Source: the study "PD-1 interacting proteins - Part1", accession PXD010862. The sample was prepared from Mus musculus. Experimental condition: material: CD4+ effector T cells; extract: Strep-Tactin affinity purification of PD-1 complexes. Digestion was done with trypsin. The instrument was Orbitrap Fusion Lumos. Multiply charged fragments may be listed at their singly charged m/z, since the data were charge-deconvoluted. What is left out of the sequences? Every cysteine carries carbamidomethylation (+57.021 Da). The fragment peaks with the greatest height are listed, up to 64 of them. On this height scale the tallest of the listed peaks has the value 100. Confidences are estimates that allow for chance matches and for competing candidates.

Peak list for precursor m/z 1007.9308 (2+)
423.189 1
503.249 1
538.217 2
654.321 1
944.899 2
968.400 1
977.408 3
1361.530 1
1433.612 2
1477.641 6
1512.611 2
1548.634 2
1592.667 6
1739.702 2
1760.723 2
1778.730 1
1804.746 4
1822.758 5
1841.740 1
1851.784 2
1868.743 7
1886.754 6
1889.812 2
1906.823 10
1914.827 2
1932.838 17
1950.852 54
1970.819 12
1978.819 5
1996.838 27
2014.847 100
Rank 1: YPIEHGIITNWDDM[+15.9949]EK + a calcium ion in place of two protons (+37.947 Da) (site open)
Confidence: 40%
Observed mass: 2013.847 Da
Explained peaks: y3 423.189 | b4 503.249 | y4 538.217 | b11-NH3++ 654.321 | b12 1477.641 | y12 1512.611 | b13 1592.667 | b14 1739.702 | b15-CH4SO 1804.746 | y15 1851.784 | b15 1868.743 | parent 2014.847